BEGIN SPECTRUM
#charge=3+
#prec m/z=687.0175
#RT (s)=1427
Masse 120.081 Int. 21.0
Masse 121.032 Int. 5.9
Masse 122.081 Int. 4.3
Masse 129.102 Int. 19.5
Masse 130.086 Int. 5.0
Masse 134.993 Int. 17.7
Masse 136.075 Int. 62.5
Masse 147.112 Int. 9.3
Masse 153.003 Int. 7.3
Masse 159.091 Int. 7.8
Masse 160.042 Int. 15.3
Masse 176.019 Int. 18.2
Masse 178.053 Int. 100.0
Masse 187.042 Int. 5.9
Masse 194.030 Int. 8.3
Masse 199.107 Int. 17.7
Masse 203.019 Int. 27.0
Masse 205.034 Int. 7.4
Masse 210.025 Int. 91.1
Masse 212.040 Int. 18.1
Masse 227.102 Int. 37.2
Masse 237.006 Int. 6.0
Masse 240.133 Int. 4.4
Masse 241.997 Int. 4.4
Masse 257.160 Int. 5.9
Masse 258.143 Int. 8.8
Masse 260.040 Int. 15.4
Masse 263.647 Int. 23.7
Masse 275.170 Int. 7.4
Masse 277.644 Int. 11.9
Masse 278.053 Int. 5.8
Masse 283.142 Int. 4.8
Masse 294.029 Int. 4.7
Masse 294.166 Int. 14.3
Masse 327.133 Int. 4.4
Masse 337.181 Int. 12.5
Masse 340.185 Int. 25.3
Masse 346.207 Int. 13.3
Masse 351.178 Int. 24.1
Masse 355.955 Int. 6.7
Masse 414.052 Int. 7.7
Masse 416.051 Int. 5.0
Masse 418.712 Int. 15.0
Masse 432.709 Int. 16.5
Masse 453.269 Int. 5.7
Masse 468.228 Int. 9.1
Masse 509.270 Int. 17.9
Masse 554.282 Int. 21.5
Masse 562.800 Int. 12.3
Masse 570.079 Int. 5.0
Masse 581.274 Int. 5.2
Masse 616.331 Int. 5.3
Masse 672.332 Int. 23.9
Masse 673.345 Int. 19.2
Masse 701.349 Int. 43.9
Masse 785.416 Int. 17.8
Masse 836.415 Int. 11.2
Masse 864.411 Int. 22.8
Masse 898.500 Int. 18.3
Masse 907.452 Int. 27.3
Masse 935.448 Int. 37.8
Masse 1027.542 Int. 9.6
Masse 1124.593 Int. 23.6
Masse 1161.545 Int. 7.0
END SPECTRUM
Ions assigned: no assignments
Leading candidate: unidentified
Measured neutral mass: 2058.031 Da

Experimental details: organism=Mus musculus. Experimental condition: material: testis lysate; treatment: control immunoprecipitation with rabbit IgG. The peptides result from digestion with trypsin. The peptide ions were fragmented by HCD; the mass spectrometer was LTQ Orbitrap Elite.